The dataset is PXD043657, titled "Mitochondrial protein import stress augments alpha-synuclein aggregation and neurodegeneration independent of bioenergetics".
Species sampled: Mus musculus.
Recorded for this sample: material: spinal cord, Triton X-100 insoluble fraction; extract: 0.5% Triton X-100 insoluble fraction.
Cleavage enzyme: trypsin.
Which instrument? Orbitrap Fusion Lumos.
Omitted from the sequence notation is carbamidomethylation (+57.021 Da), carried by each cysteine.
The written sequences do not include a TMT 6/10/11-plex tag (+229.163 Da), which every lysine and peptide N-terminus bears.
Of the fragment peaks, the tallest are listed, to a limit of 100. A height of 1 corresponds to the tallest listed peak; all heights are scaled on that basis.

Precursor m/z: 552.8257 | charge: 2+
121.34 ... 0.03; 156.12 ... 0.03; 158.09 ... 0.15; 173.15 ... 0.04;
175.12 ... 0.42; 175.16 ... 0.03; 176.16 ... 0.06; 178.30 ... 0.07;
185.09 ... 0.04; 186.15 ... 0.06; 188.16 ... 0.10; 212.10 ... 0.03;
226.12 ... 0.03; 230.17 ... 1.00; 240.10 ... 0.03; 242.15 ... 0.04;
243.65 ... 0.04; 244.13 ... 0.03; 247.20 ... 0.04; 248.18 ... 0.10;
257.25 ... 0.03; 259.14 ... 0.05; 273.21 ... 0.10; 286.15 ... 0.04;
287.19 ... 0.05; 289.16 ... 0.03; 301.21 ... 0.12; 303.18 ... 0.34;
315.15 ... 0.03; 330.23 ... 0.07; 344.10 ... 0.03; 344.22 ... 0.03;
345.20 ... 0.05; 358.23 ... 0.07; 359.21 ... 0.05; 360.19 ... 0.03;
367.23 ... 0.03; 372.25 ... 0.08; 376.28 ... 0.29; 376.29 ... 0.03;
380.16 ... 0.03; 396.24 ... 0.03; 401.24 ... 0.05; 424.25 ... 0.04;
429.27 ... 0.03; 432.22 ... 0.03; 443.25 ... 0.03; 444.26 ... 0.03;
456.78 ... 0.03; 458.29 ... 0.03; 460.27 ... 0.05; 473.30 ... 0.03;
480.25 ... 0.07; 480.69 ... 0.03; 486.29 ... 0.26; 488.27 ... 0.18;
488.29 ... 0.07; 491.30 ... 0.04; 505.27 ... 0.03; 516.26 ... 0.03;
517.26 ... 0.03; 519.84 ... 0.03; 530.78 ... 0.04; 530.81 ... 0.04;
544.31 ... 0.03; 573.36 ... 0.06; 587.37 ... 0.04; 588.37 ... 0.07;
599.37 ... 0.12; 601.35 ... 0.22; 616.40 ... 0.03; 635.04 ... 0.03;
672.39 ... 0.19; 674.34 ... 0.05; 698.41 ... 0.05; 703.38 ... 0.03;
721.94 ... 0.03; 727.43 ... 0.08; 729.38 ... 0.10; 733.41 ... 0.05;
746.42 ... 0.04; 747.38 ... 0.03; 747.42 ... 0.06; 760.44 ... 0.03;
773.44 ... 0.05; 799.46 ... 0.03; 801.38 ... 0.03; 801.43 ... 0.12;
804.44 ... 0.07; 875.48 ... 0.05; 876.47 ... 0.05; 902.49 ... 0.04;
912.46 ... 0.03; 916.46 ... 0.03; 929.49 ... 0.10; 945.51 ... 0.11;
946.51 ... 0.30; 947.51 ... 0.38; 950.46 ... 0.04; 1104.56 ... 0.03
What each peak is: 376.28 is y1; 491.30 is y2; 733.41 is y5; 804.44 is y6; 301.21 is b1; 372.25 is b2; 429.27 is b3; 486.29 is b4; 729.38 is b6; 473.30 is y2-H2O; 601.35 is y3-H2O; 273.21 is a1; 458.29 is a4; 544.31 is p-NH3^2; 230.17 is cleaved tag
Best candidate: AAGGQDK
Confidence: 0.98
Competing matches: none found
PTMs: only the fixed ones
Formula: C41[13C]8H83N11[15N]2O15
Error: +2.5 ppm
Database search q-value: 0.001
Protein: Protein PRRC2B (Prrc2b, Q7TPM1)
Probable co-eluting peptide: GNSLAEQR (2+), giving 175.12 is y1; 303.18 is y2; 401.24 is b2; 432.22 is y3; 488.27 is b3; 672.39 is b5; 703.38 is y6; 801.43 is b6; 929.49 is b7